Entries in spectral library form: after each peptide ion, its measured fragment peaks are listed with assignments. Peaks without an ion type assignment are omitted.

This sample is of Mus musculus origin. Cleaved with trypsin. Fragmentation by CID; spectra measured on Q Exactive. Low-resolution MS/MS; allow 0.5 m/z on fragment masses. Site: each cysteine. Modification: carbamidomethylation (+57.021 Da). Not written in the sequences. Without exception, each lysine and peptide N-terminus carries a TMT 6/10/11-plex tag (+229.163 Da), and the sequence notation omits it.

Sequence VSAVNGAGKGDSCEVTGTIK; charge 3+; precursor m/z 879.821
301.28 7 a1
376.26 14 y1
416.35 9 b2
487.31 8 b3
586.40 9 b4
647.45 14 y4
708.08 100 b11++
748.46 22 y5
770.55 26 y19+++
847.63 14 y6
896.19 32 b14++
905.76 14 y13++
945.71 24 b15++
969.88 16 y15++
996.39 7 b16++
1026.75 24 y16++
1066.22 13 b18-H2O++
1111.96 11 y18++
1122.86 8 b19-H2O++
1131.77 8 b19++
1155.34 39 y19++
1223.68 40 y9
1224.68 21 y9 isotope
Reliability: almost certain

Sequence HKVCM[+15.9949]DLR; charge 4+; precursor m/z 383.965
175.11 4 y1
184.15 13 b1++
288.21 52 y2
355.81 15 y5++
367.25 6 b1
403.22 17 y3
412.30 100 b3++
415.96 67 b6+++
492.39 21 b4++
550.28 12 y4
551.44 3 y4 isotope
710.32 10 y5
Reliability: almost certain